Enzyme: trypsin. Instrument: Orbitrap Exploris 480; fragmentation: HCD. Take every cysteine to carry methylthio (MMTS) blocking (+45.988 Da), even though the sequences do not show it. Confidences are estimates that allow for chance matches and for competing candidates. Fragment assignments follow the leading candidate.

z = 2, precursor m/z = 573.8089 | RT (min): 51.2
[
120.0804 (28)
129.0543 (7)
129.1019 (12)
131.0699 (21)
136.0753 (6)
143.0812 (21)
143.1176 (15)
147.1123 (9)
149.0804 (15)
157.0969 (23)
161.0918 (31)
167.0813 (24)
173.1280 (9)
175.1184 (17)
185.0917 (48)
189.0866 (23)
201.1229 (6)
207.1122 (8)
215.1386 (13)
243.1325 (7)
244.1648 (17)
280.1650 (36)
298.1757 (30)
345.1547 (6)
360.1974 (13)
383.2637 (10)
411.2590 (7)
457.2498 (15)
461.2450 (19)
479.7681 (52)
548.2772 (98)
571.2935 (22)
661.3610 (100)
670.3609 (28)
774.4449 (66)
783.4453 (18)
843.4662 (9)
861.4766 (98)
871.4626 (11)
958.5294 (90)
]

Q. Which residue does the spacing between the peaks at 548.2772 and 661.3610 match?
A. Between the peaks lies a gap of 113.0838, matching leucine or isoleucine (L/I), for which the residue mass is 113.0841.

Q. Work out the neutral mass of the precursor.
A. Take the m/z, subtract 1.00728, multiply what remains by 2, and you get 1145.603 Da.

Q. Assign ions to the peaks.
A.
175.1184	y1+ +R
360.1974	y3+ +GQ
461.2450	y4+ +T
548.2772	y5+ +S
661.3610	y6+ +L
774.4449	y7+ +L
861.4766	y8+ +S
958.5294	y9+ +P
479.7681	y9++
189.0866	b2+ +ST
843.4662	y8-H2O+
161.0918	a2+
157.0969	int PS-CO
167.0813	int PS-H2O
173.1280	int SL-CO
185.0917	int PS
201.1229	int SL
280.1650	int PSL-H2O
298.1757	int PSL
411.2590	int PSLL

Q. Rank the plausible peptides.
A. STPSLLSTGQR 99%

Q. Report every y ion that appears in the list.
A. y1, y3, y4, y5, y6, y7, y8 and y9.

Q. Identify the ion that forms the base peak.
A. The ion y6+ accounts for m/z 661.3610: the last 6 residues (LSTGQR), charge 1+.

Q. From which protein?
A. DUF4005 domain-containing protein (Mp_3g23600, A0AAF6B415), residues 518 to 528 (not unique: other genes encoding it, 1).

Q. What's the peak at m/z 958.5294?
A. m/z 958.5294 represents y9+, namely the last 9 residues (PSLLSTGQR), charge 1+.